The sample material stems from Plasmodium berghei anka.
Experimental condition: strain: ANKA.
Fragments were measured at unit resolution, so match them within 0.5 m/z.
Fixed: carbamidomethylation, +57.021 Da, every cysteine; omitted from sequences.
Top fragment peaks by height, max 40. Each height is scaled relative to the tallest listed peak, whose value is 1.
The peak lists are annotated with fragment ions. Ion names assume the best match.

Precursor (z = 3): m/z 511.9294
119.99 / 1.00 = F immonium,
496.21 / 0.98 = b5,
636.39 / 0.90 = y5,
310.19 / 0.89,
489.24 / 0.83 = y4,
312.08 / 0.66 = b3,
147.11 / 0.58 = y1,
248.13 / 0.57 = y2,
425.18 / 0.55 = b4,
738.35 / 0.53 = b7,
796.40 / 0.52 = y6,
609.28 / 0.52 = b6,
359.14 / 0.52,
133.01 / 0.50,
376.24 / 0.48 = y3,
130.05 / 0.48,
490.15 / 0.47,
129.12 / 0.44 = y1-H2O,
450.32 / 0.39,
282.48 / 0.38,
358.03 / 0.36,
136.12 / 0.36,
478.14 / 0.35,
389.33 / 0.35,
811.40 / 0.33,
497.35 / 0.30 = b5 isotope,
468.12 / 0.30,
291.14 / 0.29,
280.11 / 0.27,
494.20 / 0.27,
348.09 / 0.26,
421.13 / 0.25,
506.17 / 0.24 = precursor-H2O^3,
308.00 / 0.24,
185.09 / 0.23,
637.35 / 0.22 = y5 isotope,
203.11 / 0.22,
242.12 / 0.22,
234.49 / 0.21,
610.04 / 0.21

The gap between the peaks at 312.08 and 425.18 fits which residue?
Taking the difference yields 113.10, in agreement with leucine or isoleucine (L/I), residue mass 113.08.

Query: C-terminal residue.
That is lysine (K).

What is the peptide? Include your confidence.
SSHIALECFLQTK, 99%

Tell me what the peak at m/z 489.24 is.
At m/z 489.24: y4, corresponding to the last 4 residues (LQTK), charge 1+.